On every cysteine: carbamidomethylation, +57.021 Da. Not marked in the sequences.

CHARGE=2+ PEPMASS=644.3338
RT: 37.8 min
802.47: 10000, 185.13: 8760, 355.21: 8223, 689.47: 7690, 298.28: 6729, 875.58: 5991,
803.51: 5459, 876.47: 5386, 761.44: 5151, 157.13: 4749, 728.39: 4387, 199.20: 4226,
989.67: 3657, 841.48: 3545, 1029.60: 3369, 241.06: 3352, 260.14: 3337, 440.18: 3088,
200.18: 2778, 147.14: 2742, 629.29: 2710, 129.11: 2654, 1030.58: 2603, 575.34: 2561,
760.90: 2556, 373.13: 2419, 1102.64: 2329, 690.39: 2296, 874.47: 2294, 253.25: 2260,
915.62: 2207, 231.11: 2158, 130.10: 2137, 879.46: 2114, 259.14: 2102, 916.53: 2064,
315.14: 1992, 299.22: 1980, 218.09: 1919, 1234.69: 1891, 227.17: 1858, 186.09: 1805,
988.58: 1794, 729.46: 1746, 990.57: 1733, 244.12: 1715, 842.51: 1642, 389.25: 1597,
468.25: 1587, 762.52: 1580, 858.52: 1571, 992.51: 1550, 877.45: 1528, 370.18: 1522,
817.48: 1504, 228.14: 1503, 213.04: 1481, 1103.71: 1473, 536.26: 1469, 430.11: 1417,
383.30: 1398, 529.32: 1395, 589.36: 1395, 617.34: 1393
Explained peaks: y1-H2O at 129.11 | y1 at 147.14 | a2 at 231.11 | b2-H2O at 241.06 | b2 at 259.14 | y2 at 260.14 | b3-H2O at 355.21 | b3 at 373.13 | y3 at 389.25 | b4-H2O at 468.25 | y4 at 575.34 | y5 at 689.47 | y5 isotope at 690.39 | y6 at 802.47 | y6 isotope at 803.51 | y7 at 915.62 | y8 at 1029.60 | y8 isotope at 1030.58
Suggested sequence: EENLLNWEIK, confident, 99%
Modifications: none; Mass error: +1.8 ppm; Intensity explained: 36%; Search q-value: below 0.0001; Source protein: Uncharacterized protein (Nmar_0775, A9A5G0); Residues: 21-30; Species: Nitrosopumilus maritimus; Observed mass: 1286.653 Da

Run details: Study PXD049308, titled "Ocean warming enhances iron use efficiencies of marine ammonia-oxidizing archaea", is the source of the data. Organism(s): Nitrosopumilus maritimus SCM1. The sample: strain: SCM1; material: whole cells; medium: trace metal clean medium with 1 mM ammonia. The protease here was trypsin. The instrument used was Orbitrap Fusion. The fragment scans are low resolution (about ±0.5 m/z).